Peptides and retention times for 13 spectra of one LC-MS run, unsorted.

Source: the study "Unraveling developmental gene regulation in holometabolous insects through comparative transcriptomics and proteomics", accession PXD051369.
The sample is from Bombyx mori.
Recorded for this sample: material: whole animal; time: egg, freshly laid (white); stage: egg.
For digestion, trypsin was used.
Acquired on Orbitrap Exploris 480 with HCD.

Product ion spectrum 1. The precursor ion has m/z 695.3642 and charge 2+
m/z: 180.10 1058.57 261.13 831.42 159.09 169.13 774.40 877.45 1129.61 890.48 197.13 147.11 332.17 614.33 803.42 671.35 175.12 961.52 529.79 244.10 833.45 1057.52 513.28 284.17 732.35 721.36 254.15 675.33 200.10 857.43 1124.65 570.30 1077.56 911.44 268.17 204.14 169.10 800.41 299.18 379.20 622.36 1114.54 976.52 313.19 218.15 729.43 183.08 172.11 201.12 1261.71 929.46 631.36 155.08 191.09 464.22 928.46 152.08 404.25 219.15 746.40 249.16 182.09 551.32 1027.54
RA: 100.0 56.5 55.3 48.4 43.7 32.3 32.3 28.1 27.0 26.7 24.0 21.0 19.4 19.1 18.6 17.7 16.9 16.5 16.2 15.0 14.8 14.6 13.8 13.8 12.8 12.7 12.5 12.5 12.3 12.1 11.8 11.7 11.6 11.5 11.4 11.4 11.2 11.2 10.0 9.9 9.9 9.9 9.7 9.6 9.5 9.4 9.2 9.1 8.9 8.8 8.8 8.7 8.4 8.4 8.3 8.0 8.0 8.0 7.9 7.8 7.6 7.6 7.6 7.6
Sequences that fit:
- LM[+15.9949]APAGPNAFSLGK, 99%
Ions assigned: 147.11 (y1) | 197.13 (b2-CH4SO) | 204.14 (y2) | 261.13 (b2) | 268.17 (b3-CH4SO) | 332.17 (b3) | 404.25 (y4) | 529.79 (y11++) | 551.32 (y5) | 622.36 (y6) | 833.45 (y8) | 890.48 (y9) | 961.52 (y10) | 1058.57 (y11) | 1129.61 (y12)
RT (min): 82.8

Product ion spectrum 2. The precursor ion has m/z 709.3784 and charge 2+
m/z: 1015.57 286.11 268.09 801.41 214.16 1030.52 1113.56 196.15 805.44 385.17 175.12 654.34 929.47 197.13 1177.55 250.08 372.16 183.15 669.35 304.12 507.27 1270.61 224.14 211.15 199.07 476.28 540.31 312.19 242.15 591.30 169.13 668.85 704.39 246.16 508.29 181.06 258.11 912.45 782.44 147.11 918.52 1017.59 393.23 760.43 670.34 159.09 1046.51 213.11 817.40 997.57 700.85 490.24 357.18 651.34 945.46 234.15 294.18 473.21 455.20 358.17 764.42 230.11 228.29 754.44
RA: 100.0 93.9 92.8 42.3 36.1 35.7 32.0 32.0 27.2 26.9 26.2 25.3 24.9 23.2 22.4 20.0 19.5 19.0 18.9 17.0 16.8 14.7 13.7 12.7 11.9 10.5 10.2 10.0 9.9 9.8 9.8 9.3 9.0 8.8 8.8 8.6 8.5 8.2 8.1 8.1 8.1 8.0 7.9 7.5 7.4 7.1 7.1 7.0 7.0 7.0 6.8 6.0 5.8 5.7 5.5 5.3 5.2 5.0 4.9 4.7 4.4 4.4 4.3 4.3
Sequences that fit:
- [+42.0106]-SSSVPLTLDELSK, 99%
Ions assigned: 147.11 (y1) | 199.07 (b2-H2O) | 234.15 (y2) | 286.11 (b3-H2O) | 294.18 (internal-PLT-H2O) | 304.12 (b3) | 312.19 (internal-PLT) | 358.17 (internal-LDE) | 385.17 (b4-H2O) | 476.28 (y4) | 508.29 (y9++) | 540.31 (internal-PLTLD) | 591.30 (y5) | 669.35 (internal-PLTLDE) | 704.39 (y6) | 805.44 (y7) | 918.52 (y8) | 997.57 (y9-H2O) | 1015.57 (y9)
Further peaks fit a co-eluting peptide: QIM[+15.9949]TQFFNFAR (2+, m/z 709.85): 175.12 (y1) | 242.15 (b2) | 246.16 (y2) | 393.23 (y3) | 490.24 (b4) | 507.27 (y4) | 654.34 (y5) | 801.41 (y6) | 929.47 (y7) | 1030.52 (y8) | 1177.55 (y9)
RT (min): 106.3

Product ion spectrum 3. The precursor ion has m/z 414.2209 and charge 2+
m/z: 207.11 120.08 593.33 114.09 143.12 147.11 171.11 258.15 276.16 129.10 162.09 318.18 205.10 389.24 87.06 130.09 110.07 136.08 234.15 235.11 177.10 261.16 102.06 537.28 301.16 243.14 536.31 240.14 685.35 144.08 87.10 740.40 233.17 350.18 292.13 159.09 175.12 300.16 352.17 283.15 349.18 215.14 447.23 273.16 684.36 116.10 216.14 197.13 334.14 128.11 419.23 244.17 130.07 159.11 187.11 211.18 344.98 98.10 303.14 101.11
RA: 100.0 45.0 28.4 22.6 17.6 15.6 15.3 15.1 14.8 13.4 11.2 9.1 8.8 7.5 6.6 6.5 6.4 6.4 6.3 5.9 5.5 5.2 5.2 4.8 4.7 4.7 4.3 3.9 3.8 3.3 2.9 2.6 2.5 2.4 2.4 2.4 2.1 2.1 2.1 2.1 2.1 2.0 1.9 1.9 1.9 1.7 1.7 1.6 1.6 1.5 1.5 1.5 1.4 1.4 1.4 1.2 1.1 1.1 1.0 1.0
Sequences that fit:
- SFGFIEK, 99%
Ions assigned: 101.11 (imm K) | 102.06 (imm E) | 120.08 (imm F) | 129.10 (y1-H2O) | 130.09 (y1-NH3) | 147.11 (y1) | 177.10 (internal-FG-CO) | 205.10 (internal-FG) | 207.11 (a2) | 233.17 (internal-FI-CO) | 235.11 (b2) | 243.14 (internal-IE) | 258.15 (y2-H2O) | 261.16 (internal-FI) | 276.16 (y2) | 292.13 (b3) | 318.18 (internal-GFI) | 389.24 (y3) | 447.23 (internal-GFIE) | 536.31 (y4) | 593.33 (y5) | 740.40 (y6)
RT (min): 69.0

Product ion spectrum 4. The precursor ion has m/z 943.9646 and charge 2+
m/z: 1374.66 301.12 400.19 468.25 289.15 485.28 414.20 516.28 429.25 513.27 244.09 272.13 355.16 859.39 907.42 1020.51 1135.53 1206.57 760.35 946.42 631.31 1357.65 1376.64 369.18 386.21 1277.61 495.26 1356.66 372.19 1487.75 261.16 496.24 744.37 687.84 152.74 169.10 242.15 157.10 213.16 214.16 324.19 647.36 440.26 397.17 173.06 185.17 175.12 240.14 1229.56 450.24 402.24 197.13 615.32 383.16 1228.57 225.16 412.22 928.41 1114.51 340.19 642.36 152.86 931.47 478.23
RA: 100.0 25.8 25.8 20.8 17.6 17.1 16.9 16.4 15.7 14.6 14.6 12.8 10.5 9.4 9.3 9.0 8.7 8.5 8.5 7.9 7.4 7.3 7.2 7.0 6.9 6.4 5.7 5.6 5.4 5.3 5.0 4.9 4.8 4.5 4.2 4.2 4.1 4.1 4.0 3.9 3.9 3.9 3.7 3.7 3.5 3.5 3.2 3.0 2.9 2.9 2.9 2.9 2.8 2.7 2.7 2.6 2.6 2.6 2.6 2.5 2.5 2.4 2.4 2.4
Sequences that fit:
- VGDQLPAADLFEDSPANK, 99%
Ions assigned: 157.10 (b2) | 169.10 (internal-PA) | 173.06 (internal-GD) | 214.16 (internal-QL-CO) | 240.14 (internal-PAA) | 242.15 (internal-QL) | 244.09 (internal-DQ) | 261.16 (y2) | 272.13 (b3) | 301.12 (internal-GDQ) | 355.16 (internal-PAAD) | 372.19 (a4) | 383.16 (b4-NH3) | 400.19 (b4) | 412.22 (y4-NH3) | 414.20 (internal-GDQL) | 429.25 (y4) | 468.25 (internal-PAADL) | 485.28 (a5) | 495.26 (b5-H2O) | 496.24 (b5-NH3) | 513.27 (b5) | 516.28 (y5) | 615.32 (internal-PAADLF) | 631.31 (y6) | 687.84 (y13++) | 760.35 (y7) | 907.42 (y8) | 1020.51 (y9) | 1135.53 (y10) | 1206.57 (y11) | 1277.61 (y12) | 1356.66 (y13-H2O) | 1357.65 (y13-NH3) | 1374.66 (y13) | 1487.75 (y14)
RT (min): 98.6

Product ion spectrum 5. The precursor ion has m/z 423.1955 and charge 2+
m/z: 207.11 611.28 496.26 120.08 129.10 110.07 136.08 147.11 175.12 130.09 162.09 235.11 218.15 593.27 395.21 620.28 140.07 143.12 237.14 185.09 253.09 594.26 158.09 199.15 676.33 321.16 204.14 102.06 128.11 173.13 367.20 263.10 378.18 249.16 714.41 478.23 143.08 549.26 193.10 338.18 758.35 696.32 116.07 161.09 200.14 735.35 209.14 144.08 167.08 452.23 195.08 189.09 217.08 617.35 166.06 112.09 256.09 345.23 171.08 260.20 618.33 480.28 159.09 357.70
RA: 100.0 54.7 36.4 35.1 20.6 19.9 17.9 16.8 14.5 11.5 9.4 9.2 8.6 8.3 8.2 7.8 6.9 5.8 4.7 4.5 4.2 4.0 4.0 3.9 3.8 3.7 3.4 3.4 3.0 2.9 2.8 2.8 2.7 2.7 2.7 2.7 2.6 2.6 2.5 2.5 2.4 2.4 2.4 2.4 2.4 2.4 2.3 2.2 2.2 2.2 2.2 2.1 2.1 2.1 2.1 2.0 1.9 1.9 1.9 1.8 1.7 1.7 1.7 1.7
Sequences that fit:
- SFDTGYR, 99%
Ions assigned: 112.09 (imm R-NH3) | 120.08 (imm F) | 136.08 (imm Y) | 158.09 (y1-NH3) | 175.12 (y1) | 189.09 (internal-DT-CO) | 207.11 (a2) | 217.08 (internal-DT) | 235.11 (b2) | 263.10 (internal-FD) | 321.16 (y2-NH3) | 338.18 (y2) | 378.18 (y3-NH3) | 395.21 (y3) | 496.26 (y4) | 593.27 (y5-H2O) | 594.26 (y5-NH3) | 611.28 (y5) | 758.35 (y6)
RT (min): 39.5

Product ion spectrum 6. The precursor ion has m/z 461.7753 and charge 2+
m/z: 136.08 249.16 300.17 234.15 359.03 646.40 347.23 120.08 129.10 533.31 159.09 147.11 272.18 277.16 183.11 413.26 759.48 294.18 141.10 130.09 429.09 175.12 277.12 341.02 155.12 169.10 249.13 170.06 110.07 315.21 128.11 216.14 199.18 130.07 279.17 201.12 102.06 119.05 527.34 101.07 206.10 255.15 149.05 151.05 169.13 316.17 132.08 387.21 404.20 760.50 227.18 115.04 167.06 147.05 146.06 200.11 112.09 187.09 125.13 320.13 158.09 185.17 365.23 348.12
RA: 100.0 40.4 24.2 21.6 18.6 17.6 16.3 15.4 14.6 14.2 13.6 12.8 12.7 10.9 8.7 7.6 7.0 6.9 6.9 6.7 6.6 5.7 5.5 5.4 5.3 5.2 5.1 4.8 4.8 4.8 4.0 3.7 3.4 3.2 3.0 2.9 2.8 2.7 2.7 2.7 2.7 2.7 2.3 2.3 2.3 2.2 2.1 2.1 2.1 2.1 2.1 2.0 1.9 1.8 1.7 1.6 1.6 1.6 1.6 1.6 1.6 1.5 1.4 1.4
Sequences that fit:
- YLIWISK, 99%
Ions assigned: 129.10 (y1-H2O) | 130.09 (y1-NH3) | 136.08 (imm Y) | 147.11 (y1) | 159.09 (imm W) | 183.11 (internal-IS-H2O) | 199.18 (internal-LI-CO) | 201.12 (internal-IS) | 216.14 (y2-H2O) | 227.18 (internal-LI) | 234.15 (y2) | 249.16 (a2) | 272.18 (internal-IW-CO) | 277.16 (b2) | 300.17 (internal-IW) | 347.23 (y3) | 413.26 (internal-LIW) | 533.31 (y4) | 646.40 (y5) | 759.48 (y6)
RT (min): 94.1

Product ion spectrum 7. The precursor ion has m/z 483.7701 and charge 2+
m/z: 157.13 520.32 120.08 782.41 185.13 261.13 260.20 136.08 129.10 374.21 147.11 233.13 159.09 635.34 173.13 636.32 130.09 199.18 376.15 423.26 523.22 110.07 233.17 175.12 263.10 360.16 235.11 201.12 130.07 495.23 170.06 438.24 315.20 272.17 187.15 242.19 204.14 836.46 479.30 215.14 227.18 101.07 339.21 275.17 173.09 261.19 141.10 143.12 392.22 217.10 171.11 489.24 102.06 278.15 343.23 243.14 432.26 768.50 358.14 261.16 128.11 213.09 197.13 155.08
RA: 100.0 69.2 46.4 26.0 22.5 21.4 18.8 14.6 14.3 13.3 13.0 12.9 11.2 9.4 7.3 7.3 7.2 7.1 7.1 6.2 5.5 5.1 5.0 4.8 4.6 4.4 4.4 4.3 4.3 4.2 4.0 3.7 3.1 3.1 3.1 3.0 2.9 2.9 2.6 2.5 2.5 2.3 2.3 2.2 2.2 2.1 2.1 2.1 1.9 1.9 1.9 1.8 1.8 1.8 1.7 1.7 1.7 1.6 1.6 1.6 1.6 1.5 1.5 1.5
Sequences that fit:
- ALFDPYLK, 99%
Ions assigned: 120.08 (imm F) | 129.10 (y1-H2O) | 130.09 (y1-NH3) | 136.08 (imm Y) | 147.11 (y1) | 157.13 (a2) | 185.13 (b2) | 213.09 (internal-DP) | 233.13 (internal-PY-CO) | 233.17 (internal-LF-CO) | 235.11 (internal-FD-CO) | 242.19 (y2-H2O) | 260.20 (y2) | 261.13 (internal-PY) | 261.16 (internal-LF) | 263.10 (internal-FD) | 360.16 (internal-FDP) | 374.21 (internal-PYL) | 423.26 (y3) | 489.24 (internal-DPYL) | 520.32 (y4) | 523.22 (internal-FDPY) | 635.34 (y5) | 782.41 (y6)
RT (min): 89.2

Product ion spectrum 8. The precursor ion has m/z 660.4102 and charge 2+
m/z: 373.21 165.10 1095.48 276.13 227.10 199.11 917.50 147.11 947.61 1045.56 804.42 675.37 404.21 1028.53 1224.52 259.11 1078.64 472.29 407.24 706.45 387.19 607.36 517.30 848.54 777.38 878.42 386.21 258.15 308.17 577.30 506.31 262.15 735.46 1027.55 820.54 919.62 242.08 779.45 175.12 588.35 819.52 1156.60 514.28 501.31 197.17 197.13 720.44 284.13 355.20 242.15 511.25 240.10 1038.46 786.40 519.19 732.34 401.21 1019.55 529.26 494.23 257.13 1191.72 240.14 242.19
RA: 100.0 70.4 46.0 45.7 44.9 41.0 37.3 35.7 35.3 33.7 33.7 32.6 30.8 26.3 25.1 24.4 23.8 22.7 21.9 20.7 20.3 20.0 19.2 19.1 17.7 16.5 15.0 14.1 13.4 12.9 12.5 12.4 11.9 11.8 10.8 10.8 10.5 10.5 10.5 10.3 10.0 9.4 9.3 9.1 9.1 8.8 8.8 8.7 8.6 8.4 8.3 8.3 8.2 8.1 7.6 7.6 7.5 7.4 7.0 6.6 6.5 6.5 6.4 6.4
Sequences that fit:
- KLSIVGHLVPEK, 99%
Ions assigned: 147.11 (y1) | 242.19 (b2) | 258.15 (y2-H2O) | 308.17 (internal-GHL) | 355.20 (y3-H2O) | 373.21 (y3) | 407.24 (internal-IVGH) | 735.46 (b7) | 779.45 (y7) | 848.54 (b8) | 919.62 (a9) | 947.61 (b9) | 1078.64 (y10) | 1191.72 (y11)
Further peaks fit a co-eluting peptide: FQQLESAIQEK (2+, m/z 660.85): 517.30 (y4) | 675.37 (y6) | 804.42 (y7) | 917.50 (y8) | 1045.56 (y9)
RT (min): 62.4

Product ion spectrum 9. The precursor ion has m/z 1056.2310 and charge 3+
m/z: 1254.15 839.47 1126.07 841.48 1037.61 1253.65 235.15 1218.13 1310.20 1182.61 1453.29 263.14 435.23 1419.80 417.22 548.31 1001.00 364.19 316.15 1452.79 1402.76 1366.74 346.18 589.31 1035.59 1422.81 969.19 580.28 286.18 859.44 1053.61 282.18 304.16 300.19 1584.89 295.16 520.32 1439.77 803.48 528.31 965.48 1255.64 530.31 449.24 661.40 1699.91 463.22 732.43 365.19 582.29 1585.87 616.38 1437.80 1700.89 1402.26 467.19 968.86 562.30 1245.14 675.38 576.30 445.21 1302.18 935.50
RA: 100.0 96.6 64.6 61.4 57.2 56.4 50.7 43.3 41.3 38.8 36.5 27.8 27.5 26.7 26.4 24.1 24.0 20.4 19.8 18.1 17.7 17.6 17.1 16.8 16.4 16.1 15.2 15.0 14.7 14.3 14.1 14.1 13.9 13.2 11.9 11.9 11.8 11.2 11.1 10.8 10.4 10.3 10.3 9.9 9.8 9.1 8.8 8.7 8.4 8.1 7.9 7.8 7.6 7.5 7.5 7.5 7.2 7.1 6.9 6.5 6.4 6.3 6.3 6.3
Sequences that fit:
- YVTALLAALHLANVTSLQQQQQADREER, 99%
Ions assigned: 235.15 (a2) | 263.14 (b2) | 286.18 (internal-TAL) | 295.16 (y4++) | 304.16 (y2) | 346.18 (b3-H2O) | 364.19 (b3) | 417.22 (b4-H2O) | 435.23 (b4) | 520.32 (a5) | 530.31 (b5-H2O) | 548.31 (b5) | 580.28 (y9++) | 589.31 (y4) | 661.40 (b6) | 732.43 (b7) | 803.48 (b8) | 965.48 (y16++) | 968.86 (y26+++) | 969.19 (y26+++ iso1) | 1001.00 (y17++) | 1053.61 (b10) | 1126.07 (y19++) | 1182.61 (y20++) | 1218.13 (y21++) | 1245.14 (y22-NH3++) | 1253.65 (y22++) | 1254.15 (y22++ iso1) | 1310.20 (y23++) | 1366.74 (y24++) | 1402.26 (y25++) | 1402.76 (y25++ iso1) | 1452.79 (y26++) | 1453.29 (y26++ iso1)
RT (min): 112.1

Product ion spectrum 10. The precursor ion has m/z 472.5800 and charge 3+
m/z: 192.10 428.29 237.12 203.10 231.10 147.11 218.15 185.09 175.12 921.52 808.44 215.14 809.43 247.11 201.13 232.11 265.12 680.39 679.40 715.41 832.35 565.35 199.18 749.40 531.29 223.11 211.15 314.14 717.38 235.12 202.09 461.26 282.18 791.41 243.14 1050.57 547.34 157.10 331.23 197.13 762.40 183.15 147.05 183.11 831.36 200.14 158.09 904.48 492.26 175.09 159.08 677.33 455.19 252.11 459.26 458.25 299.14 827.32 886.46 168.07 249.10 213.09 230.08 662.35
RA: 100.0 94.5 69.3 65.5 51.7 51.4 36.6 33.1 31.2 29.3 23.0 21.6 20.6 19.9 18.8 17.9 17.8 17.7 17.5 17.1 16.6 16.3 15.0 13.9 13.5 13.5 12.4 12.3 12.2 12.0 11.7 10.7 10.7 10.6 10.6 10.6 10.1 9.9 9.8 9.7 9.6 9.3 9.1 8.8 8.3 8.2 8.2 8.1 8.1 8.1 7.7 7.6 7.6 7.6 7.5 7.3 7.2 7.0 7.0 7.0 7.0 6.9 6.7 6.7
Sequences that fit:
- YTTELENHPLAK, 99%
Ions assigned: 147.11 (y1) | 200.14 (y2-H2O) | 201.13 (y2-NH3) | 218.15 (y2) | 237.12 (a2) | 247.11 (b2-H2O) | 265.12 (b2) | 282.18 (internal-PLA) | 331.23 (y3) | 428.29 (y4) | 461.26 (y8++) | 565.35 (y5) | 679.40 (y6) | 791.41 (y7-NH3) | 808.44 (y7) | 904.48 (y8-NH3) | 921.52 (y8) | 1050.57 (y9)
RT (min): 50.2

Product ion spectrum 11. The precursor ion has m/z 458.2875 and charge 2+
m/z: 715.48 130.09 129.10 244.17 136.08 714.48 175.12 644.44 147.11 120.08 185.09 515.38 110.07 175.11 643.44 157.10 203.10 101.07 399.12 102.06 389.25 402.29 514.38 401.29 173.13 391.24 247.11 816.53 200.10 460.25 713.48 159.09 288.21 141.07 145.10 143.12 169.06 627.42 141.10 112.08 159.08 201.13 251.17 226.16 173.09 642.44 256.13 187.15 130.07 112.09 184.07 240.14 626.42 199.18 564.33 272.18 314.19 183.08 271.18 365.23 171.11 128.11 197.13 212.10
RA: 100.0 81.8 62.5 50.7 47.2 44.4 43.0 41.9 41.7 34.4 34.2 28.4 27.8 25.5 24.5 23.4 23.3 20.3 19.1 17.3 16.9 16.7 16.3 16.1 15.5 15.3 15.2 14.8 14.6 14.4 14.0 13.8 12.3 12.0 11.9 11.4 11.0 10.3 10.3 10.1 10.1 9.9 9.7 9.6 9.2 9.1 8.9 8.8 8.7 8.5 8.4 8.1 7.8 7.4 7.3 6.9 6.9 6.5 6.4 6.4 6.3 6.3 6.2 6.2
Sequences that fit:
- TTAQILIR, 99%
Ions assigned: 101.07 (imm Q) | 112.09 (imm R-NH3) | 175.11 (a2) | 175.12 (y1) | 185.09 (b2-H2O) | 203.10 (b2) | 256.13 (b3-H2O) | 271.18 (y2-NH3) | 288.21 (y2) | 401.29 (y3) | 514.38 (y4) | 642.44 (y5) | 713.48 (y6)
RT (min): 60.5

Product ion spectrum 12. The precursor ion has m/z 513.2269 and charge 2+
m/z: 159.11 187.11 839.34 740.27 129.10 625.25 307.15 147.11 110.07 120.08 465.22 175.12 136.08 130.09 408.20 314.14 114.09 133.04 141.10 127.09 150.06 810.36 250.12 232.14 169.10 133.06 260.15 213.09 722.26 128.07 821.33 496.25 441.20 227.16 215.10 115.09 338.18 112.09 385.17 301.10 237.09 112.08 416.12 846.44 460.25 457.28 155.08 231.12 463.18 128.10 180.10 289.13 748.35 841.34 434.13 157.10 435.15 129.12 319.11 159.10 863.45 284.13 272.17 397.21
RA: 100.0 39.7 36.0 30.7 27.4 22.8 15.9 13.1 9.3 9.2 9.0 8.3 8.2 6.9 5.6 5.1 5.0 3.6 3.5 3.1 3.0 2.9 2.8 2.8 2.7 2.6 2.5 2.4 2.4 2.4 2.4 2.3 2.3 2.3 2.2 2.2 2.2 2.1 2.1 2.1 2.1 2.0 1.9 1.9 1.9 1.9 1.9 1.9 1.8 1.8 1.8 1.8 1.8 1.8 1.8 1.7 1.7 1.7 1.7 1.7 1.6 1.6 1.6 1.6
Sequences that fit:
- SVVDC[+57.0215]GTC[+57.0215]K, 99%
Ions assigned: 129.10 (y1-H2O) | 130.09 (y1-NH3) | 133.04 (imm C(cam)) | 147.11 (y1) | 159.11 (a2) | 169.10 (b2-H2O) | 187.11 (b2) | 215.10 (internal-VD) | 289.13 (y2-H2O) | 301.10 (internal-C[+57.0215]GT-H2O) | 307.15 (y2) | 319.11 (internal-C[+57.0215]GT) | 408.20 (y3) | 465.22 (y4) | 625.25 (y5) | 722.26 (y6-H2O) | 740.27 (y6) | 821.33 (y7-H2O) | 839.34 (y7)
RT (min): 25.3

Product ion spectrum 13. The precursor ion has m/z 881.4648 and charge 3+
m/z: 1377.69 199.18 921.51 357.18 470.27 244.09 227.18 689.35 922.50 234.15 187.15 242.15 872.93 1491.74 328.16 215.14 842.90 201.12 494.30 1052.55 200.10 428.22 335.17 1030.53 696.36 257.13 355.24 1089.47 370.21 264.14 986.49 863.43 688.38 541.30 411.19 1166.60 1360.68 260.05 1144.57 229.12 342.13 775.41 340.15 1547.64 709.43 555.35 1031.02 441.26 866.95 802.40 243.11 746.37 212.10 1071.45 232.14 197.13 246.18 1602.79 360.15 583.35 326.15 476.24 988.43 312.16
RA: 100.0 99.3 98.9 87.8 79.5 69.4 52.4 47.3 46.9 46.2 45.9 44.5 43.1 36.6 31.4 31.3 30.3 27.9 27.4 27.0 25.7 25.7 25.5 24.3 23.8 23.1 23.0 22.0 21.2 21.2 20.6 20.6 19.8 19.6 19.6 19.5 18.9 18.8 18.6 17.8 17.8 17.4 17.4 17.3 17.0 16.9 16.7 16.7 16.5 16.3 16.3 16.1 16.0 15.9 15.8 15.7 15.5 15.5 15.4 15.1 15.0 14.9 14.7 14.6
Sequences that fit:
- ILQDIAQQLQNPNNMPKSDFLSK, 99%
Ions assigned: 199.18 (a2) | 200.10 (internal-AQ) | 201.12 (internal-LS) | 212.10 (internal-NP) | 227.18 (b2) | 229.12 (internal-DI) | 234.15 (y2) | 242.15 (internal-LQ) | 243.11 (internal-QN) | 244.09 (internal-QD) | 257.13 (internal-QQ) | 326.15 (internal-NPN) | 328.16 (internal-AQQ) | 355.24 (b3) | 357.18 (internal-LQD) | 370.21 (internal-QQL) | 428.22 (internal-QDIA) | 470.27 (b4) | 494.30 (y4) | 555.35 (a5) | 583.35 (b5) | 688.38 (internal-PKSDFL) | 689.35 (y12++) | 696.36 (y6) | 746.37 (y13++) | 866.95 (y15++) | 921.51 (y8) | 986.49 (y17-NH3++) | 1030.53 (y18++) | 1052.55 (y9) | 1144.57 (y20++) | 1166.60 (y10) | 1360.68 (y12-NH3) | 1377.69 (y12) | 1491.74 (y13) | 1602.79 (y14-NH3)
RT (min): 100.8